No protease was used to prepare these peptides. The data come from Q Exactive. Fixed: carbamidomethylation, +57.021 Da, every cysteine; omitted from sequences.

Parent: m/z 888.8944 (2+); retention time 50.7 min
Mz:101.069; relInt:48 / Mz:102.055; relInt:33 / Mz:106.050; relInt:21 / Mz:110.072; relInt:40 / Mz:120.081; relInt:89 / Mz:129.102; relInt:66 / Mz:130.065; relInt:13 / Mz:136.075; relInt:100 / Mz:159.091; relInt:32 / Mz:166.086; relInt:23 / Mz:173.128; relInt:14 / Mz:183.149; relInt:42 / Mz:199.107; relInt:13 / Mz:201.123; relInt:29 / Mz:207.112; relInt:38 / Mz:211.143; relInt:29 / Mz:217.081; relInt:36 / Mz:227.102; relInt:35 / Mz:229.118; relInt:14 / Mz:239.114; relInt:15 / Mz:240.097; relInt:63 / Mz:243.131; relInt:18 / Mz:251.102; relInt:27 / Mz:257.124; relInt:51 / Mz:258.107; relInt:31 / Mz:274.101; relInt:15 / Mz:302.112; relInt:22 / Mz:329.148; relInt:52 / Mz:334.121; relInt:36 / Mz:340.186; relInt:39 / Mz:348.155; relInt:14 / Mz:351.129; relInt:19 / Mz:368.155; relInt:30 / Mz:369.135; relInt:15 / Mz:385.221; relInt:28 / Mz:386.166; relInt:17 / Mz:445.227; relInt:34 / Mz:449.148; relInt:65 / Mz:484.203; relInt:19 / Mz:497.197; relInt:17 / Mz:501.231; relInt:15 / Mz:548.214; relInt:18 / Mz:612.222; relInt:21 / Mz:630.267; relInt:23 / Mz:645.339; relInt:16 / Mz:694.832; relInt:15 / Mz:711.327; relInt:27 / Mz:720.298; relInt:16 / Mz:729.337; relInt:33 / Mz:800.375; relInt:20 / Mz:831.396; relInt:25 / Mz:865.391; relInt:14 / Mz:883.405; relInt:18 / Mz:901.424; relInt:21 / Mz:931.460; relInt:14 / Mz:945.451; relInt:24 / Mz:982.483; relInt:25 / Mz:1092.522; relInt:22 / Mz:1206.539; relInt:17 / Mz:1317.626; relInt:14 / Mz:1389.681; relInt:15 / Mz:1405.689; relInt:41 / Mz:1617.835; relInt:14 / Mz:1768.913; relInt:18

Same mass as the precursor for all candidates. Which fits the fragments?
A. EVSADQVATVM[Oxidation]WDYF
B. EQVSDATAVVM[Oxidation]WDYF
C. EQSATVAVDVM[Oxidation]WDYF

Option A, EVSADQVATVM[Oxidation]WDYF.

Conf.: almost certain
Peaks accounted for:
102.055,a1
120.081,imm(F)
136.075,imm(Y)
159.091,imm(W)
166.086,y1
201.123,a2
229.118,b2
274.101,internal SAD
329.148,y2
348.155,internal TVM[Oxidation]
449.148,internal M[Oxidation]WD
484.203,b5-H2O
548.214,internal VM[Oxidation]WD
630.267,b6
711.327,b7-H2O
729.337,b7
800.375,b8
883.405,b9-H2O
901.424,b9
982.483,b10-H2O